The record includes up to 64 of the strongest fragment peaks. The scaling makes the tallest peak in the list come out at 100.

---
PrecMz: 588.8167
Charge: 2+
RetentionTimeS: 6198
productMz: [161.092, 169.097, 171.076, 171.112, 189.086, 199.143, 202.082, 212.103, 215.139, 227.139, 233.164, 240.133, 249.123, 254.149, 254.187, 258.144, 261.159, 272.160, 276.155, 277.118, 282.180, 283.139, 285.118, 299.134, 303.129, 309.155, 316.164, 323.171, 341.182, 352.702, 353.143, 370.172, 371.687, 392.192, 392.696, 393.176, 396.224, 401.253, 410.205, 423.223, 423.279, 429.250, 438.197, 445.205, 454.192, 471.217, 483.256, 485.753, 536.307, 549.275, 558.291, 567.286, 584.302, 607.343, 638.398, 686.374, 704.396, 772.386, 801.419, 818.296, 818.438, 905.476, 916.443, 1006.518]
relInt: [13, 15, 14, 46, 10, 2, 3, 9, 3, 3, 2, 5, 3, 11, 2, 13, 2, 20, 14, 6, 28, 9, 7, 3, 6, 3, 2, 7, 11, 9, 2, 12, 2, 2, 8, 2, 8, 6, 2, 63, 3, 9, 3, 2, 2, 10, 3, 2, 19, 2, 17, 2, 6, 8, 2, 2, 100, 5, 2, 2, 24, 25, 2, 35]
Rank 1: GITSNPAIFEK 99%
Mods: none
Theoretical neutral mass: 1175.6186 Da
Mass error: +0.2 ppm
Backbone bonds with an ion: 8 of 10
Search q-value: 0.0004
Precursor neutral mass: 1175.619 Da
Residues whose order the peaks leave open: G1-I2, E10-K11
Fragment assignments: y6 (704.396), y3 (423.223), b2 (171.112), y9 (1006.518), internal-PAI (282.180), y8 (905.476), y7 (818.438), b3 (272.160), y4 (536.307), internal-PAIFE (558.291), internal-PA (169.097), y2 (276.155), internal-TS-H2O (171.076), y2-H2O (258.144), internal-TS-CO (161.092), internal-SNPA (370.172), b4-H2O (341.182), b3-H2O (254.149), internal-TS (189.086), internal-PAIF (429.250), internal-NP (212.103), y6++ (352.702), internal-NPA (283.139), y5 (607.343), internal-NPAI (396.224), internal-TSN-H2O (285.118), internal-FE (277.118), internal-TSN (303.129), internal-FE-CO (249.123), internal-SN (202.082), internal-IT (215.139), internal-SNP (299.134), y7-NH3 (801.419), internal-IF (261.159), internal-IF-CO (233.164)

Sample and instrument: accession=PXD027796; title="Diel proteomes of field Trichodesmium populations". Experimental condition: organism: Trichodesmium; material: colonies of mixed morphology; setting: open ocean surface, subtropical Atlantic; extract: SDS protein extract, tryptic digest. Cleaved with trypsin. Instrument for these spectra: Q Exactive HF.